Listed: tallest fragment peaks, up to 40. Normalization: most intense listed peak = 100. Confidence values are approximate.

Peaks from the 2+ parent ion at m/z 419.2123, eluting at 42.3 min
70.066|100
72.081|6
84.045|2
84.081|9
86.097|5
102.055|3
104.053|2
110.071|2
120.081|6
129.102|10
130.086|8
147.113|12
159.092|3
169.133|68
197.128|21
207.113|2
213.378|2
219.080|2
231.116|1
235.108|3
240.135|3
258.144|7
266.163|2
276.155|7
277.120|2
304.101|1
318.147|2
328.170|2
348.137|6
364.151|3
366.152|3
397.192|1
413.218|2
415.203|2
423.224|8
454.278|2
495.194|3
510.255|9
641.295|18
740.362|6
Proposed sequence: PVMSFEK - 0.99
Formula: C38H60N8O11S | Monoisotopic mass: 836.4102 Da | Matched intensity: 91% | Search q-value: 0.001
Fragment annotation: immonium P = 70.066, immonium V = 72.081, immonium E-H2O = 84.045, immonium K-NH3 = 84.081, immonium E = 102.055, immonium M = 104.053, immonium F = 120.081, y(1)-H2O = 129.102, y(1)-NH3 = 130.086, y(1) = 147.113, a(2) = 169.133, b(2) = 197.128, int. SF-CO = 207.113, int. MS = 219.080, int. VM = 231.116, int. SF = 235.108, y(2)-H2O = 258.144, y(2) = 276.155, int. FE = 277.120, int. VMS = 318.147, b(3) = 328.170, int. SFE = 364.151, b(4)-H2O = 397.192, b(4) = 415.203, y(3) = 423.224, y(4) = 510.255, y(5) = 641.295, y(6) = 740.362

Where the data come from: This sample is of Maribacter sp. MAR_2009_72 origin. Recorded for this sample: strain: MAR_2009_72 (DSM 29384); material: cells; medium: HaHa_100V with 0.3 g/L casamino acids; treatment: galactose; dose: 2 g/L; time: harvest at OD600 0.25. Peptides were produced with trypsin as the protease. Fragment spectra were generated by HCD and measured on Q Exactive HF.